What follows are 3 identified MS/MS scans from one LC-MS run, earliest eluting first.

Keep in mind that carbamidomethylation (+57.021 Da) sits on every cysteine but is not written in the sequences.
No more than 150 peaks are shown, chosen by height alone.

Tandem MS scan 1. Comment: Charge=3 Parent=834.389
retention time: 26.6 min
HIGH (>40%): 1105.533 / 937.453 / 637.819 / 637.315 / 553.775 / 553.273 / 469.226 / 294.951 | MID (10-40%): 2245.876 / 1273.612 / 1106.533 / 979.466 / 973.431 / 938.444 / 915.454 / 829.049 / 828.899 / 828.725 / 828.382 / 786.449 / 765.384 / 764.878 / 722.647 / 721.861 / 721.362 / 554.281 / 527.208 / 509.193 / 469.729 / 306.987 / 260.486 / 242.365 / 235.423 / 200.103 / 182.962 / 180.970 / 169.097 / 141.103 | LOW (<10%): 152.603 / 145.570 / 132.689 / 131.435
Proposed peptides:
  QAQDTEATQSPAPAPAPASHGPSER 0.90
PTMs: none | Formula: C103H161N33O40
Explained peaks:
141.103 → int PA-CO
169.097 → int PA
200.103 → b(2)
469.226 → y(9)++
469.729 → y(9)++ 13C
527.208 → b(5)-NH3
553.273 → y(11)++
553.775 → y(11)++ 13C
554.281 → y(11)++ 13C2
637.315 → y(13)++
637.819 → y(13)++ 13C
721.362 → y(15)++
721.861 → y(15)++ 13C
764.878 → y(16)++
765.384 → y(16)++ 13C
828.382 → prec-H2O+++
828.899 → y(17)++
937.453 → y(9)
973.431 → b(9)
979.466 → y(20)++
1105.533 → y(11)
1106.533 → y(11) 13C
1273.612 → y(13)

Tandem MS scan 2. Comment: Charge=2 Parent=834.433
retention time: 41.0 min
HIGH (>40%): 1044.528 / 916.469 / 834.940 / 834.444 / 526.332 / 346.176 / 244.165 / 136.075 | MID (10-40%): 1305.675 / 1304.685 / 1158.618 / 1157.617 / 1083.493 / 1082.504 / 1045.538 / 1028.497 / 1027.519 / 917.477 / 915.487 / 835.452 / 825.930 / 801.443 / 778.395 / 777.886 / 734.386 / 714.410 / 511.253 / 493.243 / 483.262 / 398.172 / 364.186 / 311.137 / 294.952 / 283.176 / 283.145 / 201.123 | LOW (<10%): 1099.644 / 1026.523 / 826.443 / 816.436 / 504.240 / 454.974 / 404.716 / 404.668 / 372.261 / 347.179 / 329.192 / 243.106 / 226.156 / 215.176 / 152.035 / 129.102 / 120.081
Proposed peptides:
  LSYFLQN(deam)SSTPGKPK 0.90
  LSYFLQ(deam)NSSTPGKPK 0.10
PTMs: deamidation on N7 | Formula: C76H118N18O24
Explained peaks (best match):
120.081 → immonium F
129.102 → y(1)-H2O
136.075 → immonium Y
201.123 → b(2)
226.156 → y(2)-H2O
244.165 → y(2)
283.145 → int YF-CO
283.176 → int PGK
311.137 → int YF
346.176 → b(3)-H2O
347.179 → b(3)-H2O 13C
364.186 → b(3)
372.261 → y(3)
398.172 → int SYF
483.262 → a(4)
493.243 → b(4)-H2O
504.240 → int FLQN(deam)
511.253 → b(4)
526.332 → y(5)
714.410 → y(7)
734.386 → y(13)++
777.886 → y(14)++
801.443 → y(8)
825.930 → prec-NH3++
916.469 → y(9)
917.477 → y(9) 13C
1026.523 → y(10)-H2O
1044.528 → y(10)
1045.538 → y(10) 13C
1157.617 → y(11)
1158.618 → y(11) 13C
1304.685 → y(12)

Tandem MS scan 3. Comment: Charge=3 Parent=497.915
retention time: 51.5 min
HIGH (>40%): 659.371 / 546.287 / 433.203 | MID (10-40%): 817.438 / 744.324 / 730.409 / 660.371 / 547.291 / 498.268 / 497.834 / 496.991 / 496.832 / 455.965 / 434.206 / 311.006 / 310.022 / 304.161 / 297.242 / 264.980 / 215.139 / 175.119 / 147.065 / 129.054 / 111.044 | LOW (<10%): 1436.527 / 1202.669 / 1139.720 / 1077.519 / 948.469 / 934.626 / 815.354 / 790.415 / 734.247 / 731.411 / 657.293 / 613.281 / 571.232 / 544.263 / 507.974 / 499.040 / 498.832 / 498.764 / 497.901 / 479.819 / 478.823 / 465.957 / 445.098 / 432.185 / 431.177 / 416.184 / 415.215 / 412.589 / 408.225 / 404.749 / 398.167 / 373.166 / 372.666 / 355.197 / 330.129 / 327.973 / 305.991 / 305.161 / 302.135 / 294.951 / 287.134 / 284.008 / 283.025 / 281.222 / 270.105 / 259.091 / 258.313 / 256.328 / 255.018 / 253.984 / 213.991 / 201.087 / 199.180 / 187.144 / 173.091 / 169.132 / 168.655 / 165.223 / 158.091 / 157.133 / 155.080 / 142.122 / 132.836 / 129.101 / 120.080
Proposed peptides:
  ITAEEMSALIEER 0.99
PTMs: none | Formula: C62H106N16O24S
Explained peaks:
155.080 → int TA-H2O
158.091 → y(1)-NH3
173.091 → int TA
175.119 → y(1)
187.144 → a(2)
201.087 → int AE
215.139 → b(2)
259.091 → int EE
287.134 → y(2)-NH3
302.135 → int TAE
304.161 → y(2)
305.161 → y(2) 13C
330.129 → int AEE
415.215 → b(4)
431.177 → int TAEE
433.203 → y(3)
434.206 → y(3) 13C
544.263 → b(5)
546.287 → y(4)
547.291 → y(4) 13C
657.293 → b(6)-H2O
659.371 → y(5)
660.371 → y(5) 13C
730.409 → y(6)
731.411 → y(6) 13C
744.324 → b(7)-H2O
815.354 → b(8)-H2O
817.438 → y(7)
1077.519 → y(9)

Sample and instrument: Sample origin: Homo sapiens. The proteins were cleaved with trypsin. The method of fragmentation was HCD.